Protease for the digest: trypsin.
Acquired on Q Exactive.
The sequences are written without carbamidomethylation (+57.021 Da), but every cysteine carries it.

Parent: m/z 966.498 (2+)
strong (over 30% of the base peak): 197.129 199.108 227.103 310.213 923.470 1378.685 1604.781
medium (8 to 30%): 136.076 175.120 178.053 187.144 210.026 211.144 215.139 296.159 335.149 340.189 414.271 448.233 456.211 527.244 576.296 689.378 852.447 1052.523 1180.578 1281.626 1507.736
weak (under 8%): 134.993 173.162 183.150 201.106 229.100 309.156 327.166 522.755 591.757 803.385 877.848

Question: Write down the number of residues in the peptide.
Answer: A total of 16 residues.

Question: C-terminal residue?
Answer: Arginine, R.

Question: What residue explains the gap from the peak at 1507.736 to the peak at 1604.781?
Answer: The two peaks differ by 97.045; this matches proline (P), residue mass 97.053.

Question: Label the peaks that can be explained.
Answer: Imm-Y (136.076); y1 (175.120); int. LP-CO (183.150); a2 (187.144); b2-H2O (197.129); int. PT (199.108); int. LP (211.144); b2 (215.139); int. PE (227.103); int. PTQ-H2O (309.156); b3-H2O (310.213); int. PTQ (327.166); y2 (335.149); int. LPE (340.189); y3 (448.233); int. EPTQ (456.211); int. PTQEA (527.244); y4 (576.296); y5 (689.378); y6 (852.447); y7 (923.470); y8 (1052.523); y9 (1180.578); y10 (1281.626); y11 (1378.685); y12 (1507.736); y13 (1604.781)

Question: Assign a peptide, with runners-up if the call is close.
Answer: LTLPEPTQEAYLQLCR (99%)

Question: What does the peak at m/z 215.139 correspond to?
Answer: m/z 215.139 is identified as b2, representing the first 2 residues (LT), charge 1+.

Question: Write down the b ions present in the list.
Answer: b2.